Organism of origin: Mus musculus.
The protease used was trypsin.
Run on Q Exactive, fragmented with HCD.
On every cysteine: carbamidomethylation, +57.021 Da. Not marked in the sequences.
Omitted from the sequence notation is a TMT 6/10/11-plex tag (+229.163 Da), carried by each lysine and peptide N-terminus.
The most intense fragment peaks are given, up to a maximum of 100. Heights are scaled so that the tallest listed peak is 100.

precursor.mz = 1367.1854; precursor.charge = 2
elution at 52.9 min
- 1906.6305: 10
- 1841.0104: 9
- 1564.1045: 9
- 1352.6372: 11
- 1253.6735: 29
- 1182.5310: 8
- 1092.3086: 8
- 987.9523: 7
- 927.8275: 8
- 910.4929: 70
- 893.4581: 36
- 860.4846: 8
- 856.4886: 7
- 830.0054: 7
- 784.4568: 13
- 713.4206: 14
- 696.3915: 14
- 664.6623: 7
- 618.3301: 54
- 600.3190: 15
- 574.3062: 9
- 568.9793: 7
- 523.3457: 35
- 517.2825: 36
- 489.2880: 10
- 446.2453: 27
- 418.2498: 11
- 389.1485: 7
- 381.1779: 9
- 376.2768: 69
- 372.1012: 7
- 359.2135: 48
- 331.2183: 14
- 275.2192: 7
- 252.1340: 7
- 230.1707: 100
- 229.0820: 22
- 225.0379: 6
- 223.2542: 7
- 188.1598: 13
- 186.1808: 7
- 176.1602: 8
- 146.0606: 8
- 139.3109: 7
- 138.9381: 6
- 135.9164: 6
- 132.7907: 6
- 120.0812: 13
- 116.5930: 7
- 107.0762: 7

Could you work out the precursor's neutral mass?
It comes to 2732.356 Da, via (m/z − 1.00728) × 2.

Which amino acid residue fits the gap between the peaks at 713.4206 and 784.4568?
Taking the difference yields 71.0362, in agreement with alanine (A), residue mass 71.0371.

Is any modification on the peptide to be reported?
Yes. On the peptide: oxidation to kynurenine on W18.

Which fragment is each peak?
376.2768	y(1)
523.3457	y(2)
713.4206	y(3)
784.4568	y(4)
1253.6735	y(9)
359.2135	b(1)
446.2453	b(2)
517.2825	b(3)
618.3301	b(4)
893.4581	b(6)
1182.5310	b(8)
1352.6372	b(10)
696.3915	y(3)-NH3
600.3190	b(4)-H2O
331.2183	a(1)
418.2498	a(2)
489.2880	a(3)
389.1485	int CEV
120.0812	imm(F)
230.1707	tag ion

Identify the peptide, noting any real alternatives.
ESATFQCEVAQPATEAAW[+3.9949]FK
P(correct): 90%

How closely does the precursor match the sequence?
theoretical_mz=1367.1834; error=+1.5 ppm.